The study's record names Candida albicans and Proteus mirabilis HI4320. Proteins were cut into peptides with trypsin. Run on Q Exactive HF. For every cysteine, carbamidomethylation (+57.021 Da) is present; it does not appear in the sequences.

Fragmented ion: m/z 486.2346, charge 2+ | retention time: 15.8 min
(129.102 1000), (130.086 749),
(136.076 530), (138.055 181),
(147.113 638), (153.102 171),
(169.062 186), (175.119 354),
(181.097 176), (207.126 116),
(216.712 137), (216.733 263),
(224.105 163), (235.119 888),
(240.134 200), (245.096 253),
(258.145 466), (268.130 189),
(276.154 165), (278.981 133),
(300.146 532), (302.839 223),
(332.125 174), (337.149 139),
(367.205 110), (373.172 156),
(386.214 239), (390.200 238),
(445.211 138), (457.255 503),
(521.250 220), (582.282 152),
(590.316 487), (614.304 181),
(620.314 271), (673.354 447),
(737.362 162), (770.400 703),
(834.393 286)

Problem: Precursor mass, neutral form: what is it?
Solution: Take the m/z, subtract 1.00728, multiply what remains by 2, and you get 970.455 Da.

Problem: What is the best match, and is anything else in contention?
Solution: HPM(+15.99)SLNEK
How sure: 0.99
Other possibilities: none

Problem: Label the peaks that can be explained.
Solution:
m/z 147.113: y1
m/z 276.154: y2
m/z 390.200: y3
m/z 590.316: y5
m/z 737.362: y6
m/z 834.393: y7
m/z 235.119: b2
m/z 582.282: b5
m/z 129.102: y1-H2O
m/z 130.086: y1-NH3
m/z 258.145: y2-H2O
m/z 373.172: y3-NH3
m/z 673.354: y6-CH4SO
m/z 207.126: a2
m/z 445.211: internal PM(+15.99)SL

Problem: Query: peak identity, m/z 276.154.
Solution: That peak, m/z 276.154, is y2: the last 2 residues (EK), charge 1+.

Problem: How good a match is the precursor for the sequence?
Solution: Computed m/z 486.2344, giving +0.4 ppm error.

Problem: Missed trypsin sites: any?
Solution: The peptide contains none.

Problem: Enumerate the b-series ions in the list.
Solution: b2 and b5.